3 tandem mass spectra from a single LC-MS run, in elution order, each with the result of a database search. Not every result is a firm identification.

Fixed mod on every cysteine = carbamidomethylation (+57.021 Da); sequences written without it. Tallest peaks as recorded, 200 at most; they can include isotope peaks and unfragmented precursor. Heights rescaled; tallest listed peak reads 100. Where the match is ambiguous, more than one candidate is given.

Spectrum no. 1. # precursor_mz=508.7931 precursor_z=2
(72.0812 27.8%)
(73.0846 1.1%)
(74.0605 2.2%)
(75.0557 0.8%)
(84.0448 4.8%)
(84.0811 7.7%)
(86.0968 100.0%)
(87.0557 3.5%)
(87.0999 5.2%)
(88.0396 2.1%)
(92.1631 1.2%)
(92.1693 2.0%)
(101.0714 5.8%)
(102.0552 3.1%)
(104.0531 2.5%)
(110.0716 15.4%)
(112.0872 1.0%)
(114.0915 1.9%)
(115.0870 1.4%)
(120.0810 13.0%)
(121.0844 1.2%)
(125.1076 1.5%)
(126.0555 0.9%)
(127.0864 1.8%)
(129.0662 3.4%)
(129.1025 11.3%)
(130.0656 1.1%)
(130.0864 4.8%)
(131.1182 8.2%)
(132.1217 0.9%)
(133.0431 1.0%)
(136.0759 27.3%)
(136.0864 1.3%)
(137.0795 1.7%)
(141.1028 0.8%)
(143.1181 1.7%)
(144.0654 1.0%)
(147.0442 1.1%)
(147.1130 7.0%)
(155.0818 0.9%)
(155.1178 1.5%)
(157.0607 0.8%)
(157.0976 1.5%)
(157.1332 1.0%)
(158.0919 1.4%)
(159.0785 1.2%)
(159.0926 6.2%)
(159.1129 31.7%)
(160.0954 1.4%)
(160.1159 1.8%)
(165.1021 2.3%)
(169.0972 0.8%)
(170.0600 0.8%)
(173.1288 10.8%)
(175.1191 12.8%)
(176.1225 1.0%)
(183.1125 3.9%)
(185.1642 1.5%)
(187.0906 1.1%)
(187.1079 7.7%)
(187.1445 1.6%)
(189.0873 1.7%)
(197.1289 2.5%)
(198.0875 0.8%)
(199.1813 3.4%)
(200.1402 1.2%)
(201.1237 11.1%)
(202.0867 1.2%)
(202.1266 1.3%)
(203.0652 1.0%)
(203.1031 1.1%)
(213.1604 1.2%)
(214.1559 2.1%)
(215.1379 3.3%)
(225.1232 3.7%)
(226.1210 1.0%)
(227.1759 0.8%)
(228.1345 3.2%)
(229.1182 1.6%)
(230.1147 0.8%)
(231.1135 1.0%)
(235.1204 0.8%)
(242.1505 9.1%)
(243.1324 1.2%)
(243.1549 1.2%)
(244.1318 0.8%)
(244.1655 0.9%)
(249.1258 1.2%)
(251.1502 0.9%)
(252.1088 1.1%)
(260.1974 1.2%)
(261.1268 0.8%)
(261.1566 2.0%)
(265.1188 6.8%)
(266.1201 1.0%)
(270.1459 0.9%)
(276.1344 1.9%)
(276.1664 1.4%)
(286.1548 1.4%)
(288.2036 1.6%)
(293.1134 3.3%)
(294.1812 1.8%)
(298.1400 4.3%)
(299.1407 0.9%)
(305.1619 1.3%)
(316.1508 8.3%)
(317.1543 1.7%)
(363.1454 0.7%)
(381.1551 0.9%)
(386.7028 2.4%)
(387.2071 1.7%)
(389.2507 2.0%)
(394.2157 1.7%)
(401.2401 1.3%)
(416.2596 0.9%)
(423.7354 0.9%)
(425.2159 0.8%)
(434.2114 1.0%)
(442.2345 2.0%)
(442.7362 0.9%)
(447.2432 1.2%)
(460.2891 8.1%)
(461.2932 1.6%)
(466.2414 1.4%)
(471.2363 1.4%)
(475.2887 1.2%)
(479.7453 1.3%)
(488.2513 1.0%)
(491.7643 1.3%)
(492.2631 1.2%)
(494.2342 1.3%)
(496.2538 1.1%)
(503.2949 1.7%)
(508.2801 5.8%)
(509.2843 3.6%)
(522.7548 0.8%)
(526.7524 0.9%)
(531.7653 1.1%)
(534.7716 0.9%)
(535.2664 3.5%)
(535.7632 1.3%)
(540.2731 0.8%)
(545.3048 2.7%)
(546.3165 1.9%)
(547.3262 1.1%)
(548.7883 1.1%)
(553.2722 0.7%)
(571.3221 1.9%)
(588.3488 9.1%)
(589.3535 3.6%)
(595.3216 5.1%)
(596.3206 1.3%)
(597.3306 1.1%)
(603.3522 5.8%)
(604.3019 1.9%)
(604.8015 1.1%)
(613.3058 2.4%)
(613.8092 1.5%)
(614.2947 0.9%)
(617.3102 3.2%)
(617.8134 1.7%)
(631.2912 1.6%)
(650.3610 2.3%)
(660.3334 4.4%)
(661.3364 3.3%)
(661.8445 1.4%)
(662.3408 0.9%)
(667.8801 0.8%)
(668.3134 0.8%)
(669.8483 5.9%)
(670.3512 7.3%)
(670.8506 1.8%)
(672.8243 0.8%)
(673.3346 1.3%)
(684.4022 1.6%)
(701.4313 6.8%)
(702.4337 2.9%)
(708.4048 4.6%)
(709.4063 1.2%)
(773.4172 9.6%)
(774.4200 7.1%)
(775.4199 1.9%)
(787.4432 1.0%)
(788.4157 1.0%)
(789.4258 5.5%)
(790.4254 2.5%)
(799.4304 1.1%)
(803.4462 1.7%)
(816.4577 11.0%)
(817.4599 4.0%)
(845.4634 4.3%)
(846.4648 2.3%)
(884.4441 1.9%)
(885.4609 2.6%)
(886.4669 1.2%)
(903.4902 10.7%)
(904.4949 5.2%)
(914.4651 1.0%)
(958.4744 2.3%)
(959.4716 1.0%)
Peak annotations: 175.12: y1+, 288.20: y2+, 389.25: y3+, 460.29: y4+, 588.35: y5+, 701.43: y6+, 816.46: y7+, 903.49: y8+, 201.12: b2+, 316.15: b3+, 158.09: y1-NH3+, 571.32: y5-NH3+, 684.40: y6-NH3+, 799.43: y7-NH3+, 183.11: b2-H2O+, 298.14: b3-H2O+, 173.13: a2+, 74.06: imm T, 84.04: imm Q-NH3, 86.10: imm L/I, 88.04: imm D, 101.07: imm Q, 112.09: imm R-NH3, 87.10: imm L/I 13C, 176.12: y1+ 13C, 202.13: b2+ 13C, 299.14: b3-H2O+ 13C, 317.15: b3+ 13C, 461.29: y4+ 13C, 589.35: y5+ 13C, 702.43: y6+ 13C, 817.46: y7+ 13C, 904.49: y8+ 13C
Suggested sequence: LSDLQATLR
Certainty: very strong
Molecular formula: C43H77N13O15
Precursor error: +5.3 ppm

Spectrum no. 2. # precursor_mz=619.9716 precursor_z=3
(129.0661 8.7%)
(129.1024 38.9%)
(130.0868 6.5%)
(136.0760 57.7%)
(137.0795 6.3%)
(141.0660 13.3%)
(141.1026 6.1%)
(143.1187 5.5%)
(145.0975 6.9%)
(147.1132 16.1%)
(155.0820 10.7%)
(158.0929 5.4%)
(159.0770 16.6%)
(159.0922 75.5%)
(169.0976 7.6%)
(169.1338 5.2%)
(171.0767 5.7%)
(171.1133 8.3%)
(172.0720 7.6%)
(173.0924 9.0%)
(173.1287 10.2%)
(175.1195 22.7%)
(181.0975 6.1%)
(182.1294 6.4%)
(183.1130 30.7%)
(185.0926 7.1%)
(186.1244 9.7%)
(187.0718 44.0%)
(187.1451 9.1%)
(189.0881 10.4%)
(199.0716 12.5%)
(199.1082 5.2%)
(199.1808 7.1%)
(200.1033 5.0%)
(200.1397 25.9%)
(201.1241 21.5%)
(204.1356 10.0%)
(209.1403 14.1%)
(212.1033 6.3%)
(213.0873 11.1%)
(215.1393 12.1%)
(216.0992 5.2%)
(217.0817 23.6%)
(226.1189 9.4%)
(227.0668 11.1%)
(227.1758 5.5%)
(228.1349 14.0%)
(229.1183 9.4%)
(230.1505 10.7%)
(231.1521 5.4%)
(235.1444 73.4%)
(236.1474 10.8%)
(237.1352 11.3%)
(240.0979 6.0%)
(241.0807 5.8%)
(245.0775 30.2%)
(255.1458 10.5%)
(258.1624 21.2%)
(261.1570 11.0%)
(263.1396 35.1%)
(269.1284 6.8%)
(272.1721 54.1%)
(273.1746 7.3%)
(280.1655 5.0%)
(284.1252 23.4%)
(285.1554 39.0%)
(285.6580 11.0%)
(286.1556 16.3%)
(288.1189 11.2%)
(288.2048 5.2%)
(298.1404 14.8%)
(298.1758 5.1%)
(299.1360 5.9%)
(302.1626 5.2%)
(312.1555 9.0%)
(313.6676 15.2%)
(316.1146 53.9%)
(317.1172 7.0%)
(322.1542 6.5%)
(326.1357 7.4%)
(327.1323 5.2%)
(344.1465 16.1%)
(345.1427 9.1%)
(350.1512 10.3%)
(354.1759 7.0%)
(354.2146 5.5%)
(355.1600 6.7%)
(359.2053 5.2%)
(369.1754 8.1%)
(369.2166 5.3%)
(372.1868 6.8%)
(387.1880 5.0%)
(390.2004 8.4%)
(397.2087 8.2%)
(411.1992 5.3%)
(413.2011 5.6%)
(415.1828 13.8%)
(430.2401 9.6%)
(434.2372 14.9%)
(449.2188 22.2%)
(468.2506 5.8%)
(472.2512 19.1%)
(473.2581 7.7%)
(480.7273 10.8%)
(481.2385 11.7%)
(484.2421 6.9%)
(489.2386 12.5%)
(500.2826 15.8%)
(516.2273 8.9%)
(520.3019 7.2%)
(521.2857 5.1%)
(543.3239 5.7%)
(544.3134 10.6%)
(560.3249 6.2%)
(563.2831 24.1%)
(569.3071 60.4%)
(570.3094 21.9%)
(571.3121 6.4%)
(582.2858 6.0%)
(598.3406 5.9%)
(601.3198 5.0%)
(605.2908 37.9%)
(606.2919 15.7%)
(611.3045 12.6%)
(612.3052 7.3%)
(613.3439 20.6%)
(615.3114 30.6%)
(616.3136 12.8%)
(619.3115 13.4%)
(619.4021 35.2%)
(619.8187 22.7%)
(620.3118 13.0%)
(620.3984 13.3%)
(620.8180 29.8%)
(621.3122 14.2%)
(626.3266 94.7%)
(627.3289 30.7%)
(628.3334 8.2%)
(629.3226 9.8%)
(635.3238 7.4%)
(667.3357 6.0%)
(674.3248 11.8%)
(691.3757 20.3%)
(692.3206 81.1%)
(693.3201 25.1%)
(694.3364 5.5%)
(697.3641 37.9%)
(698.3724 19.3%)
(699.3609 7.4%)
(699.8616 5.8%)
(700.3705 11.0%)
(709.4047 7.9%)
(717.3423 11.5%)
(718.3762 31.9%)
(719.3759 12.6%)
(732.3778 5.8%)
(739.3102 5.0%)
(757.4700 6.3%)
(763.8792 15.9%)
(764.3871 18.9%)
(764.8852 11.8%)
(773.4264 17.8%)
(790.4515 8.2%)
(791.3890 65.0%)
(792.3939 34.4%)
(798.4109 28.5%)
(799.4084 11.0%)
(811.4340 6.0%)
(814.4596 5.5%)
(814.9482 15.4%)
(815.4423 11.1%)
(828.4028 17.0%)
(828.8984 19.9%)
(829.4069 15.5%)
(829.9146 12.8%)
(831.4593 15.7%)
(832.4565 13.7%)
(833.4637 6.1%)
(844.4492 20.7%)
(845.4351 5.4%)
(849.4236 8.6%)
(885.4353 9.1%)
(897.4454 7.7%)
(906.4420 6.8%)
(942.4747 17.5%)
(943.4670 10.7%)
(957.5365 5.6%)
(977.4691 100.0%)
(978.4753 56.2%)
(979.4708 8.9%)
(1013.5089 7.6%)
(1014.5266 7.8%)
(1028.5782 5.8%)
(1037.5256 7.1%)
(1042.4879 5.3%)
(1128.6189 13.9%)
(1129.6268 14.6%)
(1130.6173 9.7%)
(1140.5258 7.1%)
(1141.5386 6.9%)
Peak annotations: 175.12: y1+, 272.17: y2+, 472.25: y4+, 569.31: y5+, 285.16: y5++, 626.33: y6+, 313.67: y6++, 697.36: y7+, 798.41: y8+, 885.44: y9+, 942.47: y10+, 1013.51: y11+, 187.07: b2+, 316.11: b3+, 415.18: b4+, 516.23: b5+, 629.32: b6+, 158.09: y1-NH3+, 255.15: y2-NH3+, 611.30: b6-H2O+, 159.08: a2+, 288.12: a3+, 387.19: a4+, 601.32: a6+, 216.10: internal AGS, 226.12: internal AGP, 298.14: internal PAE, 326.14: internal DEV-H2O, 344.15: internal DEV, 345.14: internal SEAG, 355.16: internal GPAE, 273.17: y2+ 13C, 285.66: y5++ 13C, 317.12: b3+ 13C, 473.26: y4+ 13C, 570.31: y5+ 13C, 571.31: y5+ 13C2, 612.31: b6-H2O+ 13C, 627.33: y6+ 13C, 628.33: y6+ 13C2, 698.37: y7+ 13C, 799.41: y8+ 13C
Suggested sequence: ADEVTLSEAGSTAGPAEPR
Certainty: very strong
Molecular formula: C76H124N22O32
Precursor error: +9.6 ppm
Likely co-fragmented peptide: QVGNVTKPTVIISQEGGK, 3+, precursor 619.02. Ions: 147.11: y1+, 204.14: y2+, 228.13: b2+, 261.16: y3+, 390.20: y4+, 605.29: y6+, 718.38: y7+, 831.46: y8+

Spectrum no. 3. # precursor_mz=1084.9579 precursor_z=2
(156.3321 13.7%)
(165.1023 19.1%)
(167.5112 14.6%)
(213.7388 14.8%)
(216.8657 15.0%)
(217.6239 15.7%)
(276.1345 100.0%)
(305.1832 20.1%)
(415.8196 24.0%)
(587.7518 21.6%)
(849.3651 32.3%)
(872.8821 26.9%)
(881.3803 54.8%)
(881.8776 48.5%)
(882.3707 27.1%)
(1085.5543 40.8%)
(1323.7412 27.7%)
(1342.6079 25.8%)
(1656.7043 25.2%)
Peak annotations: 881.38: y7+
Suggested sequence: M[Oxidation]NEEIQEEPATSEDKDCK
Certainty: weak

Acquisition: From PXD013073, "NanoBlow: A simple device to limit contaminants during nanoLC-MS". The analysed material came from Mus musculus. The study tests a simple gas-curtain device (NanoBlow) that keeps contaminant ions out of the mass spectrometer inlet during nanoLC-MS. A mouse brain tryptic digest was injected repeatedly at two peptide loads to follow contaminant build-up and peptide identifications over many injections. Proteolysis: trypsin. For these measurements the instrument was Q Exactive and fragmentation was done by HCD.